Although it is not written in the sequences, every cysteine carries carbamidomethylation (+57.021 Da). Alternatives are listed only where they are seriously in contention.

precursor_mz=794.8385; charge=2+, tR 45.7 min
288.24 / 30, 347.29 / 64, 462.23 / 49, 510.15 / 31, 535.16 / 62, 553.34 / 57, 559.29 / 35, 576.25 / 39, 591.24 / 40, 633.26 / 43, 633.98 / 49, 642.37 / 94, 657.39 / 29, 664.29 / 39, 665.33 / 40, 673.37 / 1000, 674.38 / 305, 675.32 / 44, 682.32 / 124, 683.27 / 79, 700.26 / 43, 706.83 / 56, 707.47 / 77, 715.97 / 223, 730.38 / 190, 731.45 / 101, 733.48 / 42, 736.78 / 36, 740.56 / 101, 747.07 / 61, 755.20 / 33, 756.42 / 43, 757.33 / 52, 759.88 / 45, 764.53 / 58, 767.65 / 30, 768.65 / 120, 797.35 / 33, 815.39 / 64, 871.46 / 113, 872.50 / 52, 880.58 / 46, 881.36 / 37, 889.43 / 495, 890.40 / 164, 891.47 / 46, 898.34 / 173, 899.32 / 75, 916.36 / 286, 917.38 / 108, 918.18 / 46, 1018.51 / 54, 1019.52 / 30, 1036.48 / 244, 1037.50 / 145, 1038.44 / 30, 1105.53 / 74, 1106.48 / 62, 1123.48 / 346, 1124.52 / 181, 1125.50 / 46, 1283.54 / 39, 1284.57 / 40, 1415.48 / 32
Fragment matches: {"y3 +ATR": 347.29, "y4 +D": 462.23, "y5 +N": 576.25, "y6 +P": 673.37, "y8 +DT": 889.43, "y9 +F": 1036.48, "y10 +S": 1123.48, "y11 +C": 1283.54, "y11^2+": 642.37, "y12^2+ +F": 715.97, "b6": 700.26, "b7 +D": 815.39, "b8 +T": 916.36, "y5-NH3": 559.29, "y7-H2O": 756.42, "y8-H2O": 871.46, "y9-H2O": 1018.51, "y10-H2O": 1105.53, "b3-H2O": 288.24, "b5-H2O": 535.16, "b6-H2O": 682.32, "b7-H2O": 797.35, "b8-H2O": 898.34, "y6 iso1": 674.38, "y8-H2O iso1": 872.50, "y8 iso1": 890.40, "b8-H2O iso1": 899.32, "b8 iso1": 917.38, "y9 iso1": 1037.50, "y10 iso1": 1124.52, "y11 iso1": 1284.57}
Sequences that fit:
* GTFCSFDTPNDATR (very strong, 99%)
Formula: C66H97N19O25S
Theoretical neutral mass: 1587.6624 Da
Precursor mass error: +0.0 ppm
Explained intensity: 72%
Bond coverage: 10 of 13
Residues the ladder does not order: G1-T2, A12-R14

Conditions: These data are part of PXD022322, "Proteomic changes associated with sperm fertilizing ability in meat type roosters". The origin of the sample is Gallus gallus. Sperm proteins separated by SDS-PAGE, gel slices reduced, alkylated, trypsin digested; nanoLC (C18, 90 min gradient) on LTQ Orbitrap Velos, positive DDA, CID, triplicate injections. Recorded for this sample: material: spermatozoa. The peptides come from proteins digested with trypsin. The peptides were measured on LTQ Orbitrap Velos. Fragment m/z values are accurate only to about 0.5.